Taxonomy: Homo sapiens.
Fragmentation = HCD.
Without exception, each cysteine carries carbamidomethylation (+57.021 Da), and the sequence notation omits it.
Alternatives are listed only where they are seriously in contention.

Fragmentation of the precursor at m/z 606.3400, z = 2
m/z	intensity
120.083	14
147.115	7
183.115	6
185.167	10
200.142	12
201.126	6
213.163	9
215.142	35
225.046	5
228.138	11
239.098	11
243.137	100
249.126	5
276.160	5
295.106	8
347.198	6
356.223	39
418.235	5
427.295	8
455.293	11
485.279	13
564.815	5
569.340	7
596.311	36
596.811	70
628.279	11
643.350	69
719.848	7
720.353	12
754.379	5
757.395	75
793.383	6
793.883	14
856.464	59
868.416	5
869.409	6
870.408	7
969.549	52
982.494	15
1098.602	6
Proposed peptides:
1) LEIVNPQAAEK (almost certain)
PTMs: none
Chemical formula: C53H90N14O18
Monoisotopic mass: 1210.6558 Da
Organism: Homo sapiens
Measured neutral mass: 1210.665 Da
Order not shown by the fragments: P6-Q7
Assigned peaks: 243.137 is b2, 757.395 is y7, 643.350 is y6, 856.464 is y8, 969.549 is y9, 356.223 is b3, 215.142 is a2, 485.279 is y9++, 455.293 is b4, 185.167 is internal IV-CO, 213.163 is internal IV, 427.295 is a4, 569.340 is b5, 147.115 is y1, 1098.602 is y10, 347.198 is y3, 418.235 is y4, 276.160 is y2